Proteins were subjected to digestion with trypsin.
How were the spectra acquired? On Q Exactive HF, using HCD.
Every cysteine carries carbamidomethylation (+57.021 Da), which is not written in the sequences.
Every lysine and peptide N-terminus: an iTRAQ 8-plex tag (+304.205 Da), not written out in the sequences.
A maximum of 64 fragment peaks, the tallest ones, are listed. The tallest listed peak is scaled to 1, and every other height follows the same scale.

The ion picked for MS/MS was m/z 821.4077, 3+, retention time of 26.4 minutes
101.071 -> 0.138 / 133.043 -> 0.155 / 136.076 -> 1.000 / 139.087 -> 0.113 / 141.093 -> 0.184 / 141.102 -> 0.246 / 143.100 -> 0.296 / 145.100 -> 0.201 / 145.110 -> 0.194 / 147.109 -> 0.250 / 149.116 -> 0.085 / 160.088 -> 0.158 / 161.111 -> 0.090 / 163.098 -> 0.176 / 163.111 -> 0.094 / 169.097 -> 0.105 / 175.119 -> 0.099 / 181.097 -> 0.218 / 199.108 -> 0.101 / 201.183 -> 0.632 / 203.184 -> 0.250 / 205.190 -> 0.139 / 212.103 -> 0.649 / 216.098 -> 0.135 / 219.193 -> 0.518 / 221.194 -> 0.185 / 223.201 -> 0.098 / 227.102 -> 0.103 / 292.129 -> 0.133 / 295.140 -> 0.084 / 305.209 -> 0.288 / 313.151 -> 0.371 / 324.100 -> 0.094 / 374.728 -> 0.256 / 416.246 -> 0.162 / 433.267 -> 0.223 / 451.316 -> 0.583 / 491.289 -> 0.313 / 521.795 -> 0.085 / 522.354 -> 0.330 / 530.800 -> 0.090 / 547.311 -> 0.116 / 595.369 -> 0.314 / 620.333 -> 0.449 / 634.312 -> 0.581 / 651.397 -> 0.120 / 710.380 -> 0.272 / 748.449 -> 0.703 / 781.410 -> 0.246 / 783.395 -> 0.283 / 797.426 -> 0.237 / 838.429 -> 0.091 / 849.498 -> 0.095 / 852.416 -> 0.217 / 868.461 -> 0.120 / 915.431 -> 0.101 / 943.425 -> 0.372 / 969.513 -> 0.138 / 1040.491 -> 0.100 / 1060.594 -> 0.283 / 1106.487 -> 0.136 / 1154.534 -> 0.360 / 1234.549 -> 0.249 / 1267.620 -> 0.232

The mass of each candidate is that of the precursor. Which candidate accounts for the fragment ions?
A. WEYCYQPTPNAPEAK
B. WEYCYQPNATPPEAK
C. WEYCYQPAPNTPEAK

C
b and y ions with a match: 11 for A, 11 for B and 14 for C.

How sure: secure
Peak annotations: 101.071 is immonium Q, 133.043 is immonium C(cam), 136.076 is immonium Y, 295.140 is int PNT-H2O, 305.209 is tag ion, 313.151 is int PNT, 374.728 is y4 2+, 416.246 is y5-H2O 2+, 451.316 is y1, 491.289 is b1, 521.795 is y7-H2O 2+, 522.354 is y2, 530.800 is y7 2+, 620.333 is b2, 651.397 is y3, 748.449 is y4, 783.395 is b3, 849.498 is y5, 915.431 is a4, 943.425 is b4, 1060.594 is y7, 1106.487 is b5, 1234.549 is b6